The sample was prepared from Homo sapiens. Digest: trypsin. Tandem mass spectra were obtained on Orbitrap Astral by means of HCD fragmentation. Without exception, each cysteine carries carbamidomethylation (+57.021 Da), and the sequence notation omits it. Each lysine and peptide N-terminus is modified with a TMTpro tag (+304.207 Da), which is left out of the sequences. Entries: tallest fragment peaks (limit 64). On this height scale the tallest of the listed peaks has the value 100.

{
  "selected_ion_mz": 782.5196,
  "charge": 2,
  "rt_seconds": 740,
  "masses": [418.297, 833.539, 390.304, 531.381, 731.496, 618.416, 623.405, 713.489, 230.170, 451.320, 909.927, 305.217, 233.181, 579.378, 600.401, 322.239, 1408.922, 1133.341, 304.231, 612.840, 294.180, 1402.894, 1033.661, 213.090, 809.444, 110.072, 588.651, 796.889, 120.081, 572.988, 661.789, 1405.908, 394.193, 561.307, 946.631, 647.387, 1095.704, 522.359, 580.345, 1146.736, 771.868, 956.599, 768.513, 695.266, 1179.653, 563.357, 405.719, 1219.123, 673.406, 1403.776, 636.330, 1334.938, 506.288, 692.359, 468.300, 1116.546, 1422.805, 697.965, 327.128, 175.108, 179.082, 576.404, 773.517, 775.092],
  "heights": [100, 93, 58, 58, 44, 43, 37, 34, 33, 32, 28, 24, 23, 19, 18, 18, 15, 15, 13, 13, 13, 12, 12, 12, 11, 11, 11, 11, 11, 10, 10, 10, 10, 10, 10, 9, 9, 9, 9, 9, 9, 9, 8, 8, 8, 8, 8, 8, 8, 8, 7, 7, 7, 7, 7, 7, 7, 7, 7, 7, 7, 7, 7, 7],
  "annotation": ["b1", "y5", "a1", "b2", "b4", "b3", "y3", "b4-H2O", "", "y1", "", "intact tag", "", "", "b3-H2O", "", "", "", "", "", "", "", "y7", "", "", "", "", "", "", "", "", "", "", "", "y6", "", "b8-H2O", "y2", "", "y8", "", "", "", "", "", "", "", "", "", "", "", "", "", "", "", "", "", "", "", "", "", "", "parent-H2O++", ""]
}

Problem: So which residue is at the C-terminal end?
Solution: Lysine (K).

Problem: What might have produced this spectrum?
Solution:
1) ILSLPITAK	confident

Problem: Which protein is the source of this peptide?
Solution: Tenascin-R (TNR, Q92752), residues 402 to 410.

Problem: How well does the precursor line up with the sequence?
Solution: Using the theoretical m/z of 782.5201, one obtains an error of -0.6 ppm.

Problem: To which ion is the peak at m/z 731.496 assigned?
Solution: The ion at m/z 731.496 is b4, corresponding to the first 4 residues (ILSL), charge 1+.

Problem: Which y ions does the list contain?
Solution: y1, y2, y3, y5, y6, y7 and y8.